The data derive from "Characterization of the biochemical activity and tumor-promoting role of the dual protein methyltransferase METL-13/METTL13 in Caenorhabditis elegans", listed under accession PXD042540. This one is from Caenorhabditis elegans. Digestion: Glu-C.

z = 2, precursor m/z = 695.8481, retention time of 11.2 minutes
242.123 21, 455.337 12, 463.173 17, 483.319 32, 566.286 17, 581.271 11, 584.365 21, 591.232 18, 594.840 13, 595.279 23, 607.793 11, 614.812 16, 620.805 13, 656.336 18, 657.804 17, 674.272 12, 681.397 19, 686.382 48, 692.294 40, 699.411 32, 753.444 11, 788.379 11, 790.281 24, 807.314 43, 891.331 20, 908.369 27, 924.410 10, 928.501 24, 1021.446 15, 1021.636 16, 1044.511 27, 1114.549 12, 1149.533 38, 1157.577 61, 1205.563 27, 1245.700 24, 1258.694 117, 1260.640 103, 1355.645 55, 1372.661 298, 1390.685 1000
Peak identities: 463.173 = y4, 591.232 = y5, 692.294 = y6, 807.314 = y7, 908.369 = y8, 1021.446 = y9, 1149.533 = y10, 584.365 = b5, 699.411 = b6, 928.501 = b8, 1157.577 = b10, 674.272 = y6-H2O, 790.281 = y7-NH3, 891.331 = y8-NH3, 681.397 = b6-H2O, 620.805 = b11-H2O++, 1390.685 = parent
Likeliest peptide: LQKLTDTQDNTN, almost certain, 99%
Molecular formula: C56H95N17O24 | Monoisotopic mass: 1389.6736 Da | Bond coverage: 8 of 11 | Precursor neutral mass: 1389.682 Da | Order not fixed by the main ion series: L1-Q2, D9-N10, T11-N12